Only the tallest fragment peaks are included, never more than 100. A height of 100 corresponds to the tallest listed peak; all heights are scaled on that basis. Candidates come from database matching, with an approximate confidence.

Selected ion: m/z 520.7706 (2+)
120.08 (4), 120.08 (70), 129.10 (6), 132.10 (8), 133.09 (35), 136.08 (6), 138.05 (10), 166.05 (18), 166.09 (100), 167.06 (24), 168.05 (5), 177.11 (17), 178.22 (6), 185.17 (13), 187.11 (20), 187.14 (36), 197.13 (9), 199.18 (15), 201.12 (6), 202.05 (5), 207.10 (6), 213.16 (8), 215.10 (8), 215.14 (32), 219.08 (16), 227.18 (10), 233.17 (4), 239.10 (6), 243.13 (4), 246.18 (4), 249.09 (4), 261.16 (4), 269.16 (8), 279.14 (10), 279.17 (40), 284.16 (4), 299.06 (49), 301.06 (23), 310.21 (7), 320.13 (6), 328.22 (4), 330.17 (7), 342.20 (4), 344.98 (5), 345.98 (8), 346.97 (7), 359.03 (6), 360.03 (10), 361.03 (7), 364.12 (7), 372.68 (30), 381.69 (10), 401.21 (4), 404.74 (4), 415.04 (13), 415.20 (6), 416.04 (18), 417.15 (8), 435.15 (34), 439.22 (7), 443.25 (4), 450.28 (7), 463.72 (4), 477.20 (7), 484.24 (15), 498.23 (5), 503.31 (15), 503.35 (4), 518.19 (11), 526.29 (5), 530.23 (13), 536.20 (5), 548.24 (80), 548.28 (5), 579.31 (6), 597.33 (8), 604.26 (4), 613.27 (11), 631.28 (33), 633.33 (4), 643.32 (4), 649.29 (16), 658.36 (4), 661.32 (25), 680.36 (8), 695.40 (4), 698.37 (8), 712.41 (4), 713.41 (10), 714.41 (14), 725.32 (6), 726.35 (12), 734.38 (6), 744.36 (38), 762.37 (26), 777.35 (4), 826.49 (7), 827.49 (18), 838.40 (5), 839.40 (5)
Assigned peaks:
- y1 +F, 166.09
- y2 +L, 279.17
- b2 +AM[Oxidation], 219.08
- b3 +T, 320.13
- b4 +D, 435.15
- b5 +I, 548.24
- b6 +I, 661.32
- b7 +T, 762.37
- y2-H2O, 261.16
- b4-H2O, 417.15
- b5-CH4SO, 484.24
- b5-H2O, 530.23
- b6-CH4SO, 597.33
- b6-H2O, 643.32
- b7-CH4SO, 698.37
- b7-H2O, 744.36
- a6, 633.33
- a7, 734.38
- int(IIT-H2O), 310.21
- int(IIT), 328.22
- int(TDI), 330.17
- int(DII), 342.20
- int(M[Oxidation]TD), 364.12
- int(M[Oxidation]TDI), 477.20
- immonium F, 120.08
Best candidate: AM[Oxidation]TDIITLF, probability 0.99
Modifications: oxidation on M2
Elemental formula: C47H77N9O15S
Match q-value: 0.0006
Organism: Homo sapiens
Neutral mass: 1039.527 Da

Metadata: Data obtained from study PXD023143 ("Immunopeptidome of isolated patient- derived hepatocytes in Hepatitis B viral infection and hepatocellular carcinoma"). This sample is of Homo sapiens origin. The spectra come from peptides that were not subjected to protease digestion. Instrument: Orbitrap Fusion Lumos; fragmentation: HCD.